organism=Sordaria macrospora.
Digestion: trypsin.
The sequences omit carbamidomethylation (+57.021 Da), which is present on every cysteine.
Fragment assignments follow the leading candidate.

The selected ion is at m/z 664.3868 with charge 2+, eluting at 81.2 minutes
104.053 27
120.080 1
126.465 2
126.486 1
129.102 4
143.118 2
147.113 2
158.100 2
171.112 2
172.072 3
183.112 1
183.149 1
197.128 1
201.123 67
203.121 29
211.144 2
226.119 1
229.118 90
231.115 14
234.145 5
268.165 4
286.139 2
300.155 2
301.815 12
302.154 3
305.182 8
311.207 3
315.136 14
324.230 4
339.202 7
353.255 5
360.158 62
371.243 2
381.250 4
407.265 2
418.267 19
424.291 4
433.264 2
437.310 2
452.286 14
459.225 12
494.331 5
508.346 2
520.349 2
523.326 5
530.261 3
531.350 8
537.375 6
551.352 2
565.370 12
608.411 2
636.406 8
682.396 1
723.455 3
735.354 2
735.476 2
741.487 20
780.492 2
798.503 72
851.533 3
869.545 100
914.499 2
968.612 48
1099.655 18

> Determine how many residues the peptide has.
It has 13 residues.

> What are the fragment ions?
104.053 immonium M; 129.102 y1-H2O; 143.118 int(VA-CO); 147.113 y1; 171.112 int(VA); 183.149 int(PL-CO); 201.123 a2; 203.121 int(MV-CO); 211.144 int(PL); 226.119 int(AGP); 229.118 b2; 231.115 int(MV); 234.145 y2; 268.165 int(GPL); 302.154 int(MVA); 305.182 y3; 324.230 int(PLI); 339.202 int(AGPL); 360.158 b3; 371.243 y7++; 381.250 int(GPLI); 418.267 y4; 437.310 int(PLIL); 459.225 b4; 508.346 int(PLILA); 530.261 b5; 531.350 y5; 741.487 y7; 780.492 y8-H2O; 798.503 y8; 851.533 y9-H2O; 869.545 y9; 968.612 y10; 1099.655 y11

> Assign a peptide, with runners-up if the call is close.
1. DIMVAGPLILASK: confident, 99%

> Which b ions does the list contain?
b2, b3, b4 and b5.